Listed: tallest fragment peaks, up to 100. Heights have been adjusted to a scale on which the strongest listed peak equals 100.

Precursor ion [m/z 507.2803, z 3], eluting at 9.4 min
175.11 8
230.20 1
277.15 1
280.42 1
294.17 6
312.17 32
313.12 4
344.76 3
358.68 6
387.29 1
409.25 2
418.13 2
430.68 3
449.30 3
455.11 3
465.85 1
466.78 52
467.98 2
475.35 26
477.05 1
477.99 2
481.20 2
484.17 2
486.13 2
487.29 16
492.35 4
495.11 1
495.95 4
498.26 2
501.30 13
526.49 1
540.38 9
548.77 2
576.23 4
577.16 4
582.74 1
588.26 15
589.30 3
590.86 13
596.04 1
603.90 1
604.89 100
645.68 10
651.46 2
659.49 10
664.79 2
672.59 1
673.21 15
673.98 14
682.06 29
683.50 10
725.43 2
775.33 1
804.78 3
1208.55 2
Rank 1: [+229.1629]-K[+229.1629]ETDFEHR
Confidence: 0.99
Mods: a TMT 6/10/11-plex tag on the N-terminus and a TMT 6/10/11-plex tag on K1
Molecular formula: C61[13C]8H108N16[15N]2O20
Mass error: -0.4 ppm
Explained intensity: 56%
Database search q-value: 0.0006
Protein's organism: Mus musculus
Precursor neutral mass: 1518.819 Da
Explained peaks:
- 175.11: y(1)
- 312.17: y(2)
- 358.68: b(2)++
- 449.30: b(7)+++
- 466.78: b(4)++
- 501.30: prec-H2O+++
- 540.38: b(5)++
- 588.26: y(4)
- 589.30: y(4) 13C
- 604.89: b(6)++
- 673.21: b(7)++

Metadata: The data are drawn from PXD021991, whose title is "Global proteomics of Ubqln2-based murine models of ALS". Species in the dataset: Homo sapiens and Mus musculus. Sample conditions: material: hippocampus; tmt channels: Ubqln2 knockout and wild type littermates mixed; method: TMT10-plex SPS-MS3, Orbitrap Fusion; fraction: 1. Proteolytic enzyme: trypsin. Fragmentation was done with CID. Expect fragment mass errors of up to 0.5 m/z.